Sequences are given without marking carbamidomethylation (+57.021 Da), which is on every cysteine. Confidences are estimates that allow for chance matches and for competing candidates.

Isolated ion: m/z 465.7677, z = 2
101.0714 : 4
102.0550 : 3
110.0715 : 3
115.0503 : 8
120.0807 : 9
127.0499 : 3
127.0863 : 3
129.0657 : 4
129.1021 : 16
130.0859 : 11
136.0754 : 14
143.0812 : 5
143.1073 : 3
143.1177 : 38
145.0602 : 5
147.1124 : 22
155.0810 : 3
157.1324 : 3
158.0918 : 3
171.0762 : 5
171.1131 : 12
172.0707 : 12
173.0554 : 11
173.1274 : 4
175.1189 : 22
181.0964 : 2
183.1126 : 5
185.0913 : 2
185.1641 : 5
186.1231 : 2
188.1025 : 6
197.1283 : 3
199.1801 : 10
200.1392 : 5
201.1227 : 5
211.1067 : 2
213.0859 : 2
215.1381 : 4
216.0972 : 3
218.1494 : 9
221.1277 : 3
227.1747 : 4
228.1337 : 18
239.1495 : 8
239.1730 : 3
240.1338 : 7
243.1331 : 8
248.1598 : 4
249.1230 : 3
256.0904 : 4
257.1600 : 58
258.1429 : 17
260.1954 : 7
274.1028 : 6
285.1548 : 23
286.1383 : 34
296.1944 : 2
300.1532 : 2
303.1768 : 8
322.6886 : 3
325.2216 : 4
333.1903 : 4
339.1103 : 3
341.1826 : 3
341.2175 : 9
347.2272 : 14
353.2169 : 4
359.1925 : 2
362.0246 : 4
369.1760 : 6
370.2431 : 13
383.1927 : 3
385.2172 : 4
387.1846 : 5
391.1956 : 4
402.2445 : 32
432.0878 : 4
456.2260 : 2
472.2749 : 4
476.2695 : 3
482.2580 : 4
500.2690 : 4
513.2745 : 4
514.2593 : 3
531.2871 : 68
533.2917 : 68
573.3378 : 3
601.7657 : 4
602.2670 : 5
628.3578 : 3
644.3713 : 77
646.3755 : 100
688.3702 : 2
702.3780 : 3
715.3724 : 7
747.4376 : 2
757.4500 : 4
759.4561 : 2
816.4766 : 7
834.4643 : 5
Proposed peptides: {"GGGILGESIK": "99%"}
Mods: none
Elemental formula: C40H71N11O14
Calculated monoisotopic mass: 929.5182 Da
Precursor mass error: +2.8 ppm
Share of listed intensity explained: 41%
Bonds covered: 8 of 9
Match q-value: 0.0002
Observed mass: 929.521 Da
Order not shown by the fragments: none
Fragment assignments:
102.0550 → imm E
115.0503 → b2
129.1021 → y1-H2O
130.0859 → y1-NH3
147.1124 → y1
172.0707 → b3
228.1337 → internal-GGI
256.0904 → internal-GES-H2O
257.1600 → a4
258.1429 → y5-H2O^2
260.1954 → y2
274.1028 → internal-GES
285.1548 → b4
300.1532 → internal-LGE
341.2175 → internal-GGIL
347.2272 → y3
387.1846 → internal-LGES
476.2695 → y4
533.2917 → y5
628.3578 → y6-H2O
646.3755 → y6
759.4561 → y7
816.4766 → y8

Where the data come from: The origin of the sample is Marchantia polymorpha. The sample: run type: fraction series; material: thallus with rhizoids; pooled conditions: Tak-1, Tak-2, Mpfer-1, Mpmri-1; extract: strong cation exchange fractionation; fraction: SCX fraction 5. Proteolysis was carried out with trypsin. Instrument = Q Exactive Plus; fragmentation = HCD.